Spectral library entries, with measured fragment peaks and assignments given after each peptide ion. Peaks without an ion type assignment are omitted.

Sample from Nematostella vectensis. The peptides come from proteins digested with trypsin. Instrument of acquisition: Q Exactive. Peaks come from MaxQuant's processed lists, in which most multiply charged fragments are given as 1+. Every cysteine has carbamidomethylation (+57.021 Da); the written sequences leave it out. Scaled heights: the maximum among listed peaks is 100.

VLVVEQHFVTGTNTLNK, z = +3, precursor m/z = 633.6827
(147.1127 | 13) "y1"
(171.1493 | 11) "VV-CO internal"
(185.1649 | 100) "a2"
(198.0874 | 5) "TN-H2O internal"
(199.1445 | 8) "VV internal"
(200.1395 | 4) "LN-CO internal"
(201.1235 | 3) "VT internal"
(213.1596 | 73) "b2"
(216.0978 | 97) "TN internal"
(228.1354 | 2) "LN internal"
(229.1184 | 4) "VE internal"
(244.1287 | 3) "y2-NH3"
(261.1556 | 19) "y2"
(266.1253 | 4) "QH internal"
(285.1352 | 2) "HF internal"
(311.1718 | 4) "NTL-H2O internal"
(312.2281 | 11) "b3"
(329.1812 | 24) "NTL internal"
(374.2403 | 4) "y3"
(395.1671 | 4) "EQH internal"
(403.2288 | 15) "b7 2+"
(475.2865 | 5) "y4"
(494.2367 | 3) "VEQH internal"
(671.3475 | 8) "y12-H2O 2+"
(747.3990 | 16) "y7"
(834.9399 | 9) "y15-H2O 2+"
(848.4515 | 24) "y8"
(900.4830 | 11) "y16 2+"
(947.5108 | 33) "y9"
(952.5340 | 3) "b8"
(1094.5846 | 32) "y10"
(1231.6442 | 15) "y11"
(1342.6774 | 15) "y12-NH3"
(1488.7416 | 19) "y13"
(1587.8115 | 62) "y14"
(1686.8767 | 100) "y15"
Probability: 99%

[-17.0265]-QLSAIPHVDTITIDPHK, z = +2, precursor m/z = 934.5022
(129.1025 | 6) "y1-H2O"
(207.1242 | 11) "PH-CO internal"
(209.1396 | 5) "HV-CO internal"
(235.1189 | 65) "PH internal"
(237.1349 | 6) "HV internal"
(266.1612 | 7) "y2-H2O"
(284.1718 | 12) "y2"
(294.1477 | 5) "b3-H2O"
(312.1547 | 16) "b3"
(334.1873 | 8) "PHV internal"
(355.1982 | 11) "a4"
(363.2136 | 16) "y3-H2O"
(365.1817 | 38) "b4-H2O"
(381.2243 | 100) "y3"
(383.1921 | 46) "b4"
(449.2165 | 8) "PHVD internal"
(550.2652 | 3) "PHVDT internal"
(663.3438 | 12) "PHVDTI internal"
(710.3801 | 12) "y6"
(730.3898 | 11) "b7"
(829.4522 | 10) "b8"
(924.5180 | 5) "y8"
(925.9802 | 4) "parent-NH3 2+"
(944.4755 | 4) "b9"
(1027.5238 | 3) "b10-H2O"
(1039.5417 | 20) "y9"
(1045.5400 | 4) "b10"
(1138.6128 | 19) "y10"
(1140.6052 | 5) "b11-H2O"
(1158.6113 | 7) "b11"
(1275.6663 | 15) "y11"
(1354.7162 | 15) "b13-H2O"
(1487.7706 | 53) "b14"
(1867.9873 | 79) "parent"
Probability: 99%

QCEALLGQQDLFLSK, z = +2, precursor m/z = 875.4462
(129.1024 | 21) "y1-H2O"
(130.0864 | 4) "y1-NH3"
(143.1181 | 4) "LG-CO internal"
(147.1127 | 13) "y1"
(171.1130 | 3) "LG internal"
(186.0878 | 5) "GQ internal"
(234.1447 | 31) "y2"
(271.0871 | 4) "b2-H2O"
(272.0703 | 32) "b2-NH3"
(289.0965 | 19) "b2"
(347.2284 | 23) "y3"
(361.1161 | 14) "CEA internal"
(401.1121 | 40) "b3-NH3"
(418.1384 | 6) "b3"
(427.2290 | 4) "LGQQ internal"
(429.1740 | 6) "GQQD internal"
(471.1669 | 14) "b4-H2O"
(472.1489 | 91) "b4-NH3"
(489.1771 | 15) "b4"
(494.2969 | 21) "y4"
(574.8268 | 18) "y10 2+"
(584.2515 | 15) "b5-H2O"
(585.2358 | 27) "b5-NH3"
(602.2682 | 10) "b5"
(607.3857 | 7) "y5"
(722.4120 | 6) "y6"
(866.4349 | 35) "parent-H2O 2+"
(961.5067 | 5) "y8-NH3"
(978.5355 | 4) "y8"
(1035.5487 | 100) "y9"
(1125.5103 | 6) "b10-H2O"
(1148.6322 | 66) "y10"
(1238.5837 | 6) "b11-H2O"
(1261.7152 | 29) "y11"
(1332.7676 | 6) "y12"
(1461.8173 | 7) "y13"
Probability: 99%